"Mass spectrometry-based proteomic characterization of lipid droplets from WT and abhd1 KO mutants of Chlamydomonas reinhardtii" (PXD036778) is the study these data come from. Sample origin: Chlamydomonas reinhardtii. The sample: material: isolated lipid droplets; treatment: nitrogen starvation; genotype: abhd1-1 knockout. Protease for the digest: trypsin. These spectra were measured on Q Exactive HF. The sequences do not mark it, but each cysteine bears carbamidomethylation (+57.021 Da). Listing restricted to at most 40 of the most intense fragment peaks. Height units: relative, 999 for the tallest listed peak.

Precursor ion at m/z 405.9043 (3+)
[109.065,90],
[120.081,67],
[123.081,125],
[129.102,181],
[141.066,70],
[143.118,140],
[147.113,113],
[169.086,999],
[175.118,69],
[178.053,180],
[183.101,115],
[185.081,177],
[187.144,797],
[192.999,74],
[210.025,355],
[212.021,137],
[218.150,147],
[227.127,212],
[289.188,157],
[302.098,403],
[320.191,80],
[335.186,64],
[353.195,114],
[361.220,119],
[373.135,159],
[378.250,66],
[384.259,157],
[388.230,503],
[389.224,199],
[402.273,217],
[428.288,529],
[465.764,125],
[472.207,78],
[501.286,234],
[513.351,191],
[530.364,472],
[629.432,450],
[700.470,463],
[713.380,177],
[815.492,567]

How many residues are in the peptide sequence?
Residues: 12.

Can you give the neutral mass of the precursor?
M = (m/z − 1.00728) × 3 = 1214.691 Da.

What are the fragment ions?
m/z 187.144: a2
m/z 815.492: y8
m/z 530.364: y5
m/z 700.470: y7
m/z 629.432: y6
m/z 302.098: internal ADD
m/z 501.286: y10^2
m/z 402.273: y4
m/z 129.102: y1-H2O
m/z 373.135: internal ADDA
m/z 384.259: y4-H2O
m/z 289.188: y3
m/z 218.150: y2
m/z 465.764: y9^2
m/z 147.113: y1

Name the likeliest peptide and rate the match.
TIADDAVKLAAK [0.99]